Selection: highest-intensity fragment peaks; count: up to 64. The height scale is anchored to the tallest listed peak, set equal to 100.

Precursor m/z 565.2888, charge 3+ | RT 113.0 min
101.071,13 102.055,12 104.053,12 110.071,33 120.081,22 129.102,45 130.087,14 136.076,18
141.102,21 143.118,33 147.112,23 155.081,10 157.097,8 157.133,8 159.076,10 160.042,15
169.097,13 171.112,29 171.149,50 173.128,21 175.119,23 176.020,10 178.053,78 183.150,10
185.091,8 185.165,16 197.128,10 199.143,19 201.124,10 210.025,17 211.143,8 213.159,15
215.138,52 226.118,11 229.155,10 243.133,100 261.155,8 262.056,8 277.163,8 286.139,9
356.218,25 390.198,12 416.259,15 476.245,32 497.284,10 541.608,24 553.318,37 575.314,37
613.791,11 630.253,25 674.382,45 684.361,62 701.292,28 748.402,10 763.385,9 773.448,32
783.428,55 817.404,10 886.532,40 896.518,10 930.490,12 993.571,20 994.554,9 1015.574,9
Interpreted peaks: immonium Q = 101.071 | immonium M = 104.053 | immonium H = 110.071 | a2 = 141.102 | b2 = 169.097 | y1 = 175.119 | b3 = 226.118 | y4^2 = 277.163 | y3 = 416.259 | y8^2 = 497.284 | y14^3 = 541.608 | y4 = 553.318 | internal PGVM[+15.9949]DN = 630.253 | y5 = 684.361 | b7 = 701.292 | y13^2 = 763.385 | y6 = 783.428 | y7 = 896.518 | y8 = 993.571
Peptide call: APGVM[+15.9949]DNPLVMHQLR
ID confidence: 98%
Next best: n/a
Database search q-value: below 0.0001
Precursor neutral mass: 1692.845 Da
Residues whose order the peaks leave open: V4-N7, Q13-L14

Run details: Species in the dataset: Homo sapiens and Mus musculus. Sample details: material: heart; time: adult (90 days); extract: mitochondria-enriched protein extract. Digestion: trypsin. Measurements were performed with Q Exactive as the instrument.